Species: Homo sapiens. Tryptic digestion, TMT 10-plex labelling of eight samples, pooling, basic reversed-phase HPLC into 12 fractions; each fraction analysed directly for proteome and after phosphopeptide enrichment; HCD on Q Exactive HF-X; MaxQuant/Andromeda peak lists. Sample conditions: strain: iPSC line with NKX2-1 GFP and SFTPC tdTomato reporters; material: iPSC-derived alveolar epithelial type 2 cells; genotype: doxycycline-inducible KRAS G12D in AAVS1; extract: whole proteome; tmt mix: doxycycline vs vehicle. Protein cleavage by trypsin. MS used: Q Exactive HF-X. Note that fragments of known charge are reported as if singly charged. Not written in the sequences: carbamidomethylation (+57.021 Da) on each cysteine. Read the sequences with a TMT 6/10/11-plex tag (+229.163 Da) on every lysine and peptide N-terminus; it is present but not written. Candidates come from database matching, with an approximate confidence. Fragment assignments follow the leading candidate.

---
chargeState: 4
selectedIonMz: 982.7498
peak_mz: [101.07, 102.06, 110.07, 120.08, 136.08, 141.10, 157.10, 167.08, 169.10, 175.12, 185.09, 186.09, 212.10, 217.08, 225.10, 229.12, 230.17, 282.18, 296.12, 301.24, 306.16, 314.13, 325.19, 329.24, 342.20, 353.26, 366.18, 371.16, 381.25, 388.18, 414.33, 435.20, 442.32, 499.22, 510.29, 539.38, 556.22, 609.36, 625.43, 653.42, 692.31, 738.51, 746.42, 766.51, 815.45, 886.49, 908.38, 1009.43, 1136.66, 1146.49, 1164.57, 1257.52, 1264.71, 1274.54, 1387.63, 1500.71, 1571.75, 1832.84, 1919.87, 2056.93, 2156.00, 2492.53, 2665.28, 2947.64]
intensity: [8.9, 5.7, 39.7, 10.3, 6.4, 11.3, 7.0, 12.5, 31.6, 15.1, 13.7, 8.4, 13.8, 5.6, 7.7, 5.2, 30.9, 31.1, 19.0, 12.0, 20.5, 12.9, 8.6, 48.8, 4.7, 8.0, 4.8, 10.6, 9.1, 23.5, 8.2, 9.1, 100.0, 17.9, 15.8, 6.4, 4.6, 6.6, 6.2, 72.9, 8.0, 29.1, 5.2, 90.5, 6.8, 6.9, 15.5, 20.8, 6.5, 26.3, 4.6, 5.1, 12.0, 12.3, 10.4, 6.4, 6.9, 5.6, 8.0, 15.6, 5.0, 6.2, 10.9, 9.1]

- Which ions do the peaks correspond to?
  101.07 (immonium Q), 102.06 (immonium E), 110.07 (immonium H), 141.10 (int. PA-CO), 157.10 (int. PS-CO), 167.08 (int. PS-H2O), 169.10 (int. PA), 175.12 (y1), 185.09 (int. PS), 186.09 (int. GQ), 212.10 (int. PN), 217.08 (int. SE), 225.10 (int. HS), 229.12 (int. VE), 230.17 (intact tag), 282.18 (int. PAL), 296.12 (int. PSE-H2O), 301.24 (a1), 306.16 (y2), 314.13 (int. PSE), 325.19 (int. IPN), 329.24 (b1), 342.20 (int. LVE), 366.18 (int. EVH), 371.16 (int. PSEG), 381.25 (int. PALV), 414.33 (a2), 435.20 (y3), 442.32 (b2), 499.22 (int. PSEGQ), 510.29 (int. PALVE), 539.38 (b3), 609.36 (int. PALVEV), 625.43 (a4), 653.42 (b4), 692.31 (y5), 738.51 (a5), 766.51 (b5), 908.38 (y7), 1009.43 (y8), 1136.66 (b9), 1146.49 (y9), 1257.52 (y10-NH3), 1264.71 (b10), 1274.54 (y10), 1387.63 (y11), 1500.71 (y12), 1571.75 (y13)

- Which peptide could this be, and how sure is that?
  - VIPNLPSEGQPALVEVHSMEALLQHTSEQEEMR (very high, 99%)

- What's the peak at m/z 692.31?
  m/z: 692.31 | Ion: y5 | Description: the last 5 residues (QEEMR), charge 1+

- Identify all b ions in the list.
  b1, b2, b3, b4, b5, b9 and b10.